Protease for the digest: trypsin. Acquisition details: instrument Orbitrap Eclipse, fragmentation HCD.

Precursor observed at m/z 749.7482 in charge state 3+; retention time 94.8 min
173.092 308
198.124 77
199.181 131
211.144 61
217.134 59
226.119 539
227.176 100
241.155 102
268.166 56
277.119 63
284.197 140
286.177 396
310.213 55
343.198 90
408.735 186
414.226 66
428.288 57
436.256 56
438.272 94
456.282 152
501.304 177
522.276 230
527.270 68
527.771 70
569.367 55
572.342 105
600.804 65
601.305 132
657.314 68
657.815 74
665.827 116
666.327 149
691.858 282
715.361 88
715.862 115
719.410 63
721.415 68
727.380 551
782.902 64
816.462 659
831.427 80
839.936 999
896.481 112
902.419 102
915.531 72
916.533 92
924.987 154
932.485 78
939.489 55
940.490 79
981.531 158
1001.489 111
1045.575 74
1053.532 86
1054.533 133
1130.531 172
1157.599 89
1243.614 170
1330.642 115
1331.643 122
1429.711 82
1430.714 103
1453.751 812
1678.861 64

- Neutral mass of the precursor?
  That works out to 2246.223 Da: (m/z − 1.00728) × 3.

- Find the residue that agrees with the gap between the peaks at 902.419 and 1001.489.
  Difference 99.070, in line with valine (V) (residue mass 99.068).

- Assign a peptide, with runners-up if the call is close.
  - TAILGLPQPLLEVNEHPMFK	0.99

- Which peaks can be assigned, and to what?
  b_2	173.092
int(PQ-CO)	198.124
int(IL-CO)	199.181
int(LP)	211.144
int(PQ)	226.119
int(IL)	227.176
b_3-H2O	268.166
int(ILG)	284.197
b_3	286.177
a_5	428.288
int(LPQP)	436.256
b_5-H2O	438.272
b_5	456.282
y_4	522.276
b_6	569.367
y_12(2+)	727.380
y_13-NH3(2+)	782.902
y_14-NH3(2+)	831.427
y_14(2+)	839.936
y_15(2+)	896.481
y_7	902.419
y_16(2+)	924.987
y_17(2+)	981.531
y_8	1001.489
y_9	1130.531
y_10	1243.614
y_12	1453.751
y_14	1678.861

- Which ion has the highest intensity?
  m/z 839.936 is due to y_14(2+), that is, the last 14 residues (PQPLLEVNEHPMFK), charge 2+.

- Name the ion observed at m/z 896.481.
  The ion y_15(2+) accounts for m/z 896.481: the last 15 residues (LPQPLLEVNEHPMFK), charge 2+.

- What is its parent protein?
  Exportin-5 (Xpo5, G3HYU7), residues 811 to 830 (not unique: other genes encoding it, 1).

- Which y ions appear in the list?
  y4, y7, y8, y9, y10, y12, y14, y15, y16 and y17.